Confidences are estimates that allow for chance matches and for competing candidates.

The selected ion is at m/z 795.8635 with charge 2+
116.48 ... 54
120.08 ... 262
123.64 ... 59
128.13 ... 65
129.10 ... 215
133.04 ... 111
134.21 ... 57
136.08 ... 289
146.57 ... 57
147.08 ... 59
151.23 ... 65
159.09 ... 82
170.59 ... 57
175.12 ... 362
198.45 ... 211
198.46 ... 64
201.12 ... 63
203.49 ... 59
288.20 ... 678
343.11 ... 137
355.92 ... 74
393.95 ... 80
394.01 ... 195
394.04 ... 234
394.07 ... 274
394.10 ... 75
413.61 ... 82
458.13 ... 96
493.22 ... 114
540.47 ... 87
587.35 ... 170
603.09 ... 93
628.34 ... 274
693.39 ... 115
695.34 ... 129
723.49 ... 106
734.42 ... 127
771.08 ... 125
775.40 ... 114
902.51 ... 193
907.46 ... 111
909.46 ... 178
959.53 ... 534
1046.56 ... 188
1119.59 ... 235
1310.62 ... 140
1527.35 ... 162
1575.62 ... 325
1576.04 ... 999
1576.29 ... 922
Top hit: [-17.0265]-QAC[+57.0215]DSSGPAFLADIR 99%
PTMs: cyclisation to pyroglutamate on the N-terminus and carbamidomethylation on C3
Theoretical neutral mass: 1589.7144 Da
Explained intensity: 30%
Bond coverage: 9 of 14
Measured neutral mass: 1589.712 Da
Marked peaks:
116.48 ... 54 ?
120.08 ... 262 F immonium
123.64 ... 59 ?
128.13 ... 65 ?
129.10 ... 215 ?
133.04 ... 111 C(cam) immonium
134.21 ... 57 ?
136.08 ... 289 ?
146.57 ... 57 ?
147.08 ... 59 ?
151.23 ... 65 ?
159.09 ... 82 ?
170.59 ... 57 ?
175.12 ... 362 y1
198.45 ... 211 ?
198.46 ... 64 ?
201.12 ... 63 ?
203.49 ... 59 ?
288.20 ... 678 y2
343.11 ... 137 b3
355.92 ... 74 ?
393.95 ... 80 ?
394.01 ... 195 ?
394.04 ... 234 ?
394.07 ... 274 ?
394.10 ... 75 ?
413.61 ... 82 ?
458.13 ... 96 b4
493.22 ... 114 ?
540.47 ... 87 ?
587.35 ... 170 y5
603.09 ... 93 ?
628.34 ... 274 ?
693.39 ... 115 ?
695.34 ... 129 ?
723.49 ... 106 ?
734.42 ... 127 y6
771.08 ... 125 ?
775.40 ... 114 ?
902.51 ... 193 y8
907.46 ... 111 ?
909.46 ... 178 ?
959.53 ... 534 y9
1046.56 ... 188 y10
1119.59 ... 235 ?
1310.62 ... 140 ?
1527.35 ... 162 ?
1575.62 ... 325 ?
1576.04 ... 999 ?
1576.29 ... 922 ?

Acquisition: Taxon: Schistosoma mansoni. Cleaved with trypsin. Data acquired on Q Exactive HF.